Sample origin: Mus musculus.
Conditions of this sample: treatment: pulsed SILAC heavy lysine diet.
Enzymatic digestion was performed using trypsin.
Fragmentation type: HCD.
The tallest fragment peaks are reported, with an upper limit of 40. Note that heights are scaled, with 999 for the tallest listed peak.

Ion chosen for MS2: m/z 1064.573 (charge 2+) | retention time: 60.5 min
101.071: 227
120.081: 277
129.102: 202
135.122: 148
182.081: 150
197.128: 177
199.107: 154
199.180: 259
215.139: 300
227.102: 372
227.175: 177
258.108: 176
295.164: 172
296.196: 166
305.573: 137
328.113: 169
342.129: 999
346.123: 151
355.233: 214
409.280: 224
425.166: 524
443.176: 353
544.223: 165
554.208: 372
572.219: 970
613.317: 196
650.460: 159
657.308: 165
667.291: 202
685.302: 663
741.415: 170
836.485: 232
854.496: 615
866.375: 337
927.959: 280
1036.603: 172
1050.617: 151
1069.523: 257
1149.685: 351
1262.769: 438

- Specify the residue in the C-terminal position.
  Y, that is, tyrosine.

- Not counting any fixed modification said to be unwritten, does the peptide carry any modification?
  No, none to report.

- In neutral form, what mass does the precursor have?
  With 1.00728 as the proton mass, (m/z − 1.00728) × 2 = 2127.131 Da.

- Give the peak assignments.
  y_1 182.08
y_2 295.16
y_7 866.38
b_2 227.18
b_3 355.23
b_5 613.32
b_6 741.42
b_7 854.50
b_9 1050.62
b_10 1149.69
b_11 1262.77
b_7-H2O 836.49
a_2 199.18
int(PVV) 296.20
int(EDT-H2O) 328.11
int(PED) 342.13
int(EDT) 346.12
int(LPVV) 409.28
int(PEDT) 443.18
int(PEDTE) 572.22
int(PEDTEI) 685.30
immonium Q 101.07

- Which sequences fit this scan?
  IIQEEKLPVVLPEDTEIY
Reliability: very high
Also possible: n/a

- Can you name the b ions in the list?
  b2, b3, b5, b6, b7, b9, b10 and b11.